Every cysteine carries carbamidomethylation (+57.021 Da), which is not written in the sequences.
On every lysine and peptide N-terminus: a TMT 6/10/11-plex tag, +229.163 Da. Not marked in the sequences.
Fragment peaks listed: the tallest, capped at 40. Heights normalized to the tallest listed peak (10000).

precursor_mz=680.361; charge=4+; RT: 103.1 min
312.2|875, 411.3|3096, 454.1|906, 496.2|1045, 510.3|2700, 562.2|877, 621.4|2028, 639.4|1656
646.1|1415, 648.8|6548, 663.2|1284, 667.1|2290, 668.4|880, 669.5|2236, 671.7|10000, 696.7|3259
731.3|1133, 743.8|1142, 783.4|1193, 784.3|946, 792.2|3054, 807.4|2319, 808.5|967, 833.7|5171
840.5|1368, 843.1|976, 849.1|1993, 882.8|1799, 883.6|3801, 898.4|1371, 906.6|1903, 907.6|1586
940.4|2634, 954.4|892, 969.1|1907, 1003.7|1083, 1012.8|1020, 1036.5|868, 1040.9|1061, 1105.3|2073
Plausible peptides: {"YDLWVETPHPVVVNGSGEVVHR": "almost certain"}
Mods: only the fixed ones
Elemental formula: C121[13C]4H189N32[15N]O35
Calculated monoisotopic mass: 2717.4128 Da
Cleavages seen: 16 of 21
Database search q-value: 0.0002
Precursor neutral mass: 2717.415 Da
Residues whose order the peaks leave open: Y1-L3, H9-V12
Ion assignments: y(2) +HR 312.2, y(3) +V 411.3, y(4) +V 510.3, y(5) +E 639.4, y(6) +G 696.7, y(7) +S 783.4, y(8) +G 840.5, y(9) +N 954.4, y(14)(2+) 743.8, y(14)(3+) 496.2, y(15)(2+) +P 792.2, y(16)(3+) +T 562.2, b(3) +YDL 621.4, b(4) +W 807.4, b(5) +V 906.6, b(12)(2+) 833.7, b(14)(2+) +VN 940.4, b(18)(2+) 1105.3, b(21)(3+) +VVH 849.1, y(10)-17 1036.5, b(17)(2+) or y(19)-18(2+) 1040.9, b(4) iso1 808.5

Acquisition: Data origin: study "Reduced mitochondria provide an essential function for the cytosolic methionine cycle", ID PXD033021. This one is from Paratrimastix pyriformis. Conditions of this sample: material: cells; tmt channels: differential centrifugation subcellular fractions (LOPIT). Enzyme used for proteolysis: trypsin. MS2 spectra: CID, acquired on Orbitrap Fusion. Fragments were measured at unit resolution, so match them within 0.5 m/z.